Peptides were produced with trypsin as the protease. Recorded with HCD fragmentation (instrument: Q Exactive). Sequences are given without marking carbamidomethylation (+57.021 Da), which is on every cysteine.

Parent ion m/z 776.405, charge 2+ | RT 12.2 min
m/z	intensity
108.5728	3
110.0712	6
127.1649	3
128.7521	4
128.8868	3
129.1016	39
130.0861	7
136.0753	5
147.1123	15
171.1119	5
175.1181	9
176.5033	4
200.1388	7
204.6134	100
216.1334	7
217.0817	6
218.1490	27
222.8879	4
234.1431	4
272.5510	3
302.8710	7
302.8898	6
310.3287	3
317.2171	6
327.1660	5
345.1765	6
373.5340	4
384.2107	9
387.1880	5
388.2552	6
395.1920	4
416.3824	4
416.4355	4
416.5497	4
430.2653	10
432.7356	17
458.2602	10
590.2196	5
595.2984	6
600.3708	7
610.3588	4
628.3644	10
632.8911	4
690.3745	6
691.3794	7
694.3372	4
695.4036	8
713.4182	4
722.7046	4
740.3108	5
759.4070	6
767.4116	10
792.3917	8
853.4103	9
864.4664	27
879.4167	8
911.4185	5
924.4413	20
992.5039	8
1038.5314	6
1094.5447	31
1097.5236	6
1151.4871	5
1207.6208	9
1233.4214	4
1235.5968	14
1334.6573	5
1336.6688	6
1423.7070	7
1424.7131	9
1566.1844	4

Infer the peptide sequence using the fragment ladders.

Charge 2+ and m/z 776.405 put the neutral mass of the precursor at 1550.795 Da.

y ions in order from the C-terminus, measured from water plus a proton (19.018):
y1 147.1123: +128.0945 = K
y2 218.1490: +71.0367 = A
y3 317.2171: +99.0681 = V
y4 388.2552: +71.0381 = A
y? 690.3745: +302.1193 = a stretch that the mass alone does not identify
y? 853.4103: +163.0358 = M(+31.99)
y? 924.4413: +71.0310 = A
y? 1094.5447: +170.1034 = a gap that fits A + V, or G + L/I (order open)
y? 1207.6208: +113.0761 = L/I
y? 1336.6688: +129.0480 = E
y? 1423.7070: +87.0382 = S
Mass difference, last y ion to MH+: 128.10 = K

b series, N-terminal end first, starting from the mass of a proton (1.007):
b2 216.1334: +215.1261 = a gap that fits K + S (order open)
b3 345.1765: +129.0431 = E
b4 458.2602: +113.0837 = L/I
b6 628.3644: +170.1042 = a gap that fits A + V, or G + L/I (order open)
b? 1235.5968: +607.2324 = a stretch that the mass alone does not identify
b? 1334.6573: +99.0605 = V
Remainder from the last b ion to MH+ minus water: 199.13 = a gap that fits A + K (order open)

Together the steps give KSEL<170.1042>AM(+31.99)<302.1193>AVAK, with each open stretch written as its mass. L is written for L/I.

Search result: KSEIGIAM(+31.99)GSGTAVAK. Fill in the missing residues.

170.1042 = GI (calculated 170.106)
302.1193 = GSGT (calculated 302.123)
Peptide mass: 1550.797 Da (calculated).

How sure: 0.90
Peak annotations:
129.10: y1-H2O
1094.54: y12
218.15: y2
924.44: y10
147.11: y1
1235.60: b13
628.36: b6
430.27: a4
458.26: b4
1207.62: y13
1424.71: y15+i
853.41: y9
600.37: a6
130.09: y1-NH3
1423.71: y15
216.13: b2
200.14: y2-H2O
345.18: b3
690.37: y8
388.26: y4
317.22: y3
1336.67: y14
327.17: b3-H2O
1334.66: b14
387.19: SEIG internal
610.36: b6-H2O
694.34: b15-H2O^2